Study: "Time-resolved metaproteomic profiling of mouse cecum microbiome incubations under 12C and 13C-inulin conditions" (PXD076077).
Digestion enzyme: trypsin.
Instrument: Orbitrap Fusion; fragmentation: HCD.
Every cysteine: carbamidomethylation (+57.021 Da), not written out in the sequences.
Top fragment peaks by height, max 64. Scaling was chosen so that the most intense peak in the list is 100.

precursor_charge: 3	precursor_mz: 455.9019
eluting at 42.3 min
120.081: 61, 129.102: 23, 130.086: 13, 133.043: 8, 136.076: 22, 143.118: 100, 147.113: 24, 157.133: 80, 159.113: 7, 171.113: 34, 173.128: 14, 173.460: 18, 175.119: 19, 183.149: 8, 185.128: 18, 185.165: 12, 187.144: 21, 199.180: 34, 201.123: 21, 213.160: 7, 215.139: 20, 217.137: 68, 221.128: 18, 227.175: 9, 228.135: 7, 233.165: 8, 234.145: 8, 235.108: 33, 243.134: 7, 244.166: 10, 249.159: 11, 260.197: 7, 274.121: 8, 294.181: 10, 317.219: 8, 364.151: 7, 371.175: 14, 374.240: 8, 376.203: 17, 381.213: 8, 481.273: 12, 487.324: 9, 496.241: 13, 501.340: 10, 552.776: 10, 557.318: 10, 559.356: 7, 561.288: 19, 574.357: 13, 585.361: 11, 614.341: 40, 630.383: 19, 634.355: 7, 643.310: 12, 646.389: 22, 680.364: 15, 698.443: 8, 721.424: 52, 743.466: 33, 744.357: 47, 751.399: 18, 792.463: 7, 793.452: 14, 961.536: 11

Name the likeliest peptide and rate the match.
MICPLHGPVWR
Probability: 99%

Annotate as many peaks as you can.
217.14: a2
614.34: y5
175.12: y1
561.29: y9++
751.40: y6
376.20: y6++
481.27: y8++
961.54: y8
557.32: y4
552.78: y9-NH3++
133.04: immonium C(cam)

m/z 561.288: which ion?
The ion y9++ accounts for m/z 561.288: the last 9 residues (CPLHGPVWR), charge 2+.

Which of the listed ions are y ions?
y1, y4, y5, y6, y8 and y9.

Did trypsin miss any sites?
Count: 0.

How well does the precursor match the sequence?
Compared with the calculated m/z (455.9021), the error amounts to -0.5 ppm.